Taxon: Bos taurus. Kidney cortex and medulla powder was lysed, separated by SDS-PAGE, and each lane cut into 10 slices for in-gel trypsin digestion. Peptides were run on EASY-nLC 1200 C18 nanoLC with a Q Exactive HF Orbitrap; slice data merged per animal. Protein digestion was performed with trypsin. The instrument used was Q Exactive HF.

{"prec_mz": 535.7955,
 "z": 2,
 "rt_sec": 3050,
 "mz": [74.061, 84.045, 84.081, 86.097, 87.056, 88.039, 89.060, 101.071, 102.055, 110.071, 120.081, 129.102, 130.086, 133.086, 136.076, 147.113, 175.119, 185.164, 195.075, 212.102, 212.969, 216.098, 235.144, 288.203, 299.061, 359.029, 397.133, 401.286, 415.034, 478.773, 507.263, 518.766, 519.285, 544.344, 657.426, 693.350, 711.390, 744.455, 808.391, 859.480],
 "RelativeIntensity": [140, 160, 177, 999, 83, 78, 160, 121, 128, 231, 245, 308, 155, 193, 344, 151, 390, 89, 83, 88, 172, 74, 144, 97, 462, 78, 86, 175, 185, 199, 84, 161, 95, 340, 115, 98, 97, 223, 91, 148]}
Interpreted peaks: y1 +R at 175.12; y2 +I at 288.20; y3 +L at 401.29; y4 +E(+14.02) at 544.34; y5 +L at 657.43; y6 +S at 744.46; y7 +D at 859.48; y8 2+ +P at 478.77; b2 +NP at 212.10; b2-NH3 at 195.08; b4-NH3 at 397.13; a1 at 87.06; imm L/I at 86.10; imm D at 88.04
Peptide matches:
#1 NPDSLE(+14.02)LIR - 0.90
Modifications: methylation on E6
Elemental formula: C46H79N13O16
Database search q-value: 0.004
From protein: Argininosuccinate lyase (ASL, Q3SZJ0)
Species: Bos taurus
Neutral mass: 1069.576 Da